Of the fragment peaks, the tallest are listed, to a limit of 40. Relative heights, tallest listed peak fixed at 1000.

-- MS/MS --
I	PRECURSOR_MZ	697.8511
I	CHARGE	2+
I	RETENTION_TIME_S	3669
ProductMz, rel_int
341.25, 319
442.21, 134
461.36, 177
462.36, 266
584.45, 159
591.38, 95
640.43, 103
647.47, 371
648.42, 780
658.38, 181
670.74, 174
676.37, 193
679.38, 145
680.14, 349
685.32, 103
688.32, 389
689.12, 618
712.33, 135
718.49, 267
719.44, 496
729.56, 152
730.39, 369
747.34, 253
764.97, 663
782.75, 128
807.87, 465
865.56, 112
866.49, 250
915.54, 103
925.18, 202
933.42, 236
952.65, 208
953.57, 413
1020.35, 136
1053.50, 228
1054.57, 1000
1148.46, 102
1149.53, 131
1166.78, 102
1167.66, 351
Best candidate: NLLTSFAGESQ[Deamidated]AR
Est. probability: 0.95
PTMs: deamidation on Q11; Formula: C59H95N17O22; Monoisotopic mass: 1393.6838 Da; Share of listed intensity explained: 55%; Backbone bonds with an ion: 9 of 12; Organism: Bacteroides thetaiotaomicron
Annotated peaks: 462.36 [y4]; 591.38 [y5 +E]; 648.42 [y6 +G]; 719.44 [y7 +A]; 866.49 [y8 +F]; 953.57 [y9 +S]; 1054.57 [y10 +T]; 1167.66 [y11 +L]; 584.45 [y11++]; 341.25 [b3 +NLL]; 442.21 [b4 +T]; 676.37 [b6 +SF]; 747.34 [b7 +A]; 933.42 [b9 +GE]; 1149.53 [b11 +SQ[Deamidated]]; 658.38 [b6-H2O]; 729.56 [b7-H2O]; 915.54 [b9-H2O]; 689.12 [precursor-H2O++]

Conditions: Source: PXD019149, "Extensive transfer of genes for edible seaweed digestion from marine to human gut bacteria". Sample origin: Bacteroides thetaiotaomicron. Bacteroides thetaiotaomicron strain 3731 was grown on seaweed-derived carrageenan or galactose as the sole carbon source, in triplicate. Soluble, secreted and membrane proteomes were enriched and analysed by LC-MS/MS to find proteins used in seaweed polysaccharide degradation. Sample conditions: strain: 3731. Proteolysis was carried out with trypsin. Note that the data were acquired on LTQ Orbitrap Classic with CID fragmentation. Fragment m/z values are accurate only to about 0.5.